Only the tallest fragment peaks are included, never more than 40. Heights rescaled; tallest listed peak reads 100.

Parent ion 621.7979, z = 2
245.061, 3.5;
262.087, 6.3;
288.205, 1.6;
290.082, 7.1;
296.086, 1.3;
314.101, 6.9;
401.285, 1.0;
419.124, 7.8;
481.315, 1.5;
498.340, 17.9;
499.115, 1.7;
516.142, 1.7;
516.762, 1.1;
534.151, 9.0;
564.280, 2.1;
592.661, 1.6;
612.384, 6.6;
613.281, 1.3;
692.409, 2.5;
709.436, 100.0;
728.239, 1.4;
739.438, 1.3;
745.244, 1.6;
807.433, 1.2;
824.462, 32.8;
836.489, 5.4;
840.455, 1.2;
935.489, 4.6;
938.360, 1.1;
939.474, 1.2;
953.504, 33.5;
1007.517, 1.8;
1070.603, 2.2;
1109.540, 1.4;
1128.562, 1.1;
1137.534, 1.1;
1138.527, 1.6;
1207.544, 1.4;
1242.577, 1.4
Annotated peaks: 288.205 y(2) +IR; 401.285 y(3) +L; 498.340 y(4) +P; 612.384 y(5) +N; 709.436 y(6) +P; 824.462 y(7) +D; 953.504 y(8) +E; 564.280 y(9)²⁺ +C(+71.04); 290.082 b(2) +DC(+71.04); 419.124 b(3) +E; 534.151 b(4) +D; 745.244 b(6) +PN; 481.315 y(4)-NH3; 692.409 y(6)-NH3; 807.433 y(7)-NH3; 935.489 y(8)-H2O; 1109.540 y(9)-H2O; 516.142 b(4)-H2O; 938.360 b(8)-NH3; 262.087 a(2); 613.281 prec-NH3²⁺; 1242.577 prec
Candidate peptides:
1. DC(+71.04)EDPNPLIR, 99%
Modified residues: propionamide on C2
Precursor error: +8.2 ppm
Backbone bonds with an ion: 8 of 9
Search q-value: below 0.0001

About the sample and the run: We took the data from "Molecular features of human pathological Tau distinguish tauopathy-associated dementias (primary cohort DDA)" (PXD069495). Biological source: Homo sapiens. Sample details: material: cerebral cortex; clinical group: chronic traumatic encephalopathy; extract: sarkosyl-insoluble fraction. Protease used: trypsin. Measurements were performed with timsTOF Pro as the instrument.